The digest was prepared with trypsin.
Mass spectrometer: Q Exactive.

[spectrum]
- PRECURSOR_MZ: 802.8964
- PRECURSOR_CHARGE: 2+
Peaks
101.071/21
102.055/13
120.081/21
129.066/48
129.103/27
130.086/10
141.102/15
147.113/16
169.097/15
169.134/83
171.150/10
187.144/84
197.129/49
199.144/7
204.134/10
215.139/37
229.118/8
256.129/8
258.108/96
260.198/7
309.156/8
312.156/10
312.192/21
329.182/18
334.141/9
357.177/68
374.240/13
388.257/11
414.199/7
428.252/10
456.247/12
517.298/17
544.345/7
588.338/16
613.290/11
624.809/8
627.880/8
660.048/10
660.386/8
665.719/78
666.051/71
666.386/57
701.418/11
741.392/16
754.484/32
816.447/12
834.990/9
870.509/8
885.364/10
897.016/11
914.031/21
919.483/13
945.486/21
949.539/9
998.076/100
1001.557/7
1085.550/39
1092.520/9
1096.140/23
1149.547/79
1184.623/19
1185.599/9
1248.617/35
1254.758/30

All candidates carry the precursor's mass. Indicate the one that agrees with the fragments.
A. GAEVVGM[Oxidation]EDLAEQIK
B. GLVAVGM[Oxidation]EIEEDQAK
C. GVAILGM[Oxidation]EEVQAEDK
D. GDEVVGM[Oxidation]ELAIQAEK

The answer is A.

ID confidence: confident, 99%
Peak annotations:
- 101.071: a2
- 102.055: immonium E
- 129.066: b2
- 129.103: y1-H2O
- 130.086: y1-NH3
- 147.113: y1
- 258.108: b3
- 260.198: y2
- 329.182: a4
- 357.177: b4
- 388.257: y3
- 428.252: a5
- 456.247: b5
- 517.298: y4
- 588.338: y5
- 624.809: y11++
- 701.418: y6
- 816.447: y7
- 945.486: y8
- 1085.550: y10-CH4SO
- 1092.520: y9
- 1149.547: y10
- 1184.623: y11-CH4SO
- 1248.617: y11